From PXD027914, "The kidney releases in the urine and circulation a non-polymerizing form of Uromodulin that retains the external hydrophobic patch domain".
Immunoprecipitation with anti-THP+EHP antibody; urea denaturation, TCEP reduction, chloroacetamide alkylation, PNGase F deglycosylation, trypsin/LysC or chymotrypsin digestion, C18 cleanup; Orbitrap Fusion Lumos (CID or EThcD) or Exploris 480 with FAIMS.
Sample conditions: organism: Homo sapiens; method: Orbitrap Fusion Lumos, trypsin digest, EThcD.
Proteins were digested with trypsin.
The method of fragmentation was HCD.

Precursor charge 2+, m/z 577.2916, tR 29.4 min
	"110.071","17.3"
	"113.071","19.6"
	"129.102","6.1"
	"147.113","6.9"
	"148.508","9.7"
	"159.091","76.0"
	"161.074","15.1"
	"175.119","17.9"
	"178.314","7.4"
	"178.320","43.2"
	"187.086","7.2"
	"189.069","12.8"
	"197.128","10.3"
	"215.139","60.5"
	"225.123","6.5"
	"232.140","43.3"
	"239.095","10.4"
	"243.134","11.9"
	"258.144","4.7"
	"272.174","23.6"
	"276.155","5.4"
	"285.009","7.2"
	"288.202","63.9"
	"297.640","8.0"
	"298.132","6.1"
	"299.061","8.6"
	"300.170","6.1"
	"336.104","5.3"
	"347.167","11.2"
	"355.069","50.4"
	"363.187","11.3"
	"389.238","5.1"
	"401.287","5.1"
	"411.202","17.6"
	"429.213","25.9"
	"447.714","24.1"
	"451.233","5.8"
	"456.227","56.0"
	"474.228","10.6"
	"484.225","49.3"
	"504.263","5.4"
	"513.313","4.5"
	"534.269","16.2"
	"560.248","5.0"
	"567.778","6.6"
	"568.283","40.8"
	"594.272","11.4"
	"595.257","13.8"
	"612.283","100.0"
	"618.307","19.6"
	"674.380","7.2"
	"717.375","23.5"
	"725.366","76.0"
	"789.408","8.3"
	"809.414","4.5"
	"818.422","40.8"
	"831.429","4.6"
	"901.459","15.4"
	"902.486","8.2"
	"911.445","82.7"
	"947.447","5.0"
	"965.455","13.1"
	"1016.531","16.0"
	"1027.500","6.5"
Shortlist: {"EIWIQHDGR": 0.70, "ELWIQHDGR": 0.30}
Assignments (first sequence): immonium H 110.071 | immonium W 159.091 | y1 175.119 | a2 215.139 | b2-H2O 225.123 | y2 232.140 | b2 243.134 | IW-CO internal 272.174 | y5-H2O++ 297.640 | y5-NH3++ 298.132 | IW internal 300.170 | y3 347.167 | y6++ 363.187 | b3-H2O 411.202 | b3 429.213 | y7-NH3++ 447.714 | y7++ 456.227 | y4 484.225 | parent-H2O++ 568.283 | y5-H2O 594.272 | y5-NH3 595.257 | y5 612.283 | y6 725.366 | b6-H2O 789.408 | y7 911.445